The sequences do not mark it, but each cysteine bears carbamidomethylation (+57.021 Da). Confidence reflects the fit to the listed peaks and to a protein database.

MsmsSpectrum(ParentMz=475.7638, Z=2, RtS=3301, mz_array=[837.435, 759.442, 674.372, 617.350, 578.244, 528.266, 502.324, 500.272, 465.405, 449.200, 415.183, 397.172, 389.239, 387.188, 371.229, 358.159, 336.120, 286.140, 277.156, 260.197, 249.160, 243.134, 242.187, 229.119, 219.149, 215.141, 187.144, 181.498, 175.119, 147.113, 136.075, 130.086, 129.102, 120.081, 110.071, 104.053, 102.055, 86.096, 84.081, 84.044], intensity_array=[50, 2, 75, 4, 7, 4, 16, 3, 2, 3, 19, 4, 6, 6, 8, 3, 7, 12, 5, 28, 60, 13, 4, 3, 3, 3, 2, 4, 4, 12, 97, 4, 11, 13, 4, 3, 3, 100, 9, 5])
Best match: LYGDLELK - 0.99
Mods: none | Molecular formula: C44H71N9O14 | Mass error: +1.0 ppm | Bonds covered: 7 of 7
Annotated peaks: E-H2O immonium at 84.044, K-NH3 immonium at 84.081, L/I immonium at 86.096, E immonium at 102.055, y1-H2O at 129.102, y1-NH3 at 130.086, Y immonium at 136.075, y1 at 147.113, LE-CO internal at 215.141, DL internal at 229.119, y2-H2O at 242.187, LE internal at 243.134, a2 at 249.160, y2 at 260.197, b2 at 277.156, GDL internal at 286.140, YGD internal at 336.120, DLE internal at 358.159, y3-H2O at 371.229, y3 at 389.239, GDLE internal at 415.183, b4 at 449.200, y4 at 502.324, y5 at 617.350, y6 at 674.372, y7 at 837.435

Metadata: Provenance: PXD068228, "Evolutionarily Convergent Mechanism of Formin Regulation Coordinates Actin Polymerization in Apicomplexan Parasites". The sample derives from Toxoplasma gondii ME49. The sample: strain: ME49; extract: in-gel tryptic digest. Protease for the digest: trypsin. Acquisition was done on Orbitrap Eclipse.